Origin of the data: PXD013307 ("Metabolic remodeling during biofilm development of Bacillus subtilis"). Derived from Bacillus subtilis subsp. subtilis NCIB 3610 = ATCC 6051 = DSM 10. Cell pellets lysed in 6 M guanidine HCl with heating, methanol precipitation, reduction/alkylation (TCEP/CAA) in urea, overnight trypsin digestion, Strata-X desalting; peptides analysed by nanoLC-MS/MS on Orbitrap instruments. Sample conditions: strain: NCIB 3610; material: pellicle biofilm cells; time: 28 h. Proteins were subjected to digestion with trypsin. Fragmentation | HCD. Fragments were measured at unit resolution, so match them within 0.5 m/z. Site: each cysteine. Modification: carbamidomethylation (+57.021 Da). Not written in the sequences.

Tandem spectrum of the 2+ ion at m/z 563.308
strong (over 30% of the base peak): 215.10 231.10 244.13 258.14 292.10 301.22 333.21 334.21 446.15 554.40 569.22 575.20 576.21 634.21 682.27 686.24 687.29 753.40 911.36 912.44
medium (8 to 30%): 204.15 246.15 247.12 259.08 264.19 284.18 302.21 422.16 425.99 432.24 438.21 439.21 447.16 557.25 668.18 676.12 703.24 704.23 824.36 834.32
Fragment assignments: 244.13 (y2), 438.21 (y4), 569.22 (y5), 682.27 (y6), 753.40 (y7), 824.36 (y8), 911.36 (y9), 215.10 (b2), 557.25 (b6), 284.18 (b3-H2O), 554.40 (prec-H2O 2+), 912.44 (y9 iso1)
Best match: TLSAAIMGHPK [0.99]
Molecular formula: C49H84N14O14S | Share of listed intensity explained: 33% | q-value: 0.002 | Protein: Vegetative protein 296 (sufC, P80866) | Measured neutral mass: 1124.601 Da | Cleavage: one end was not made by the enzyme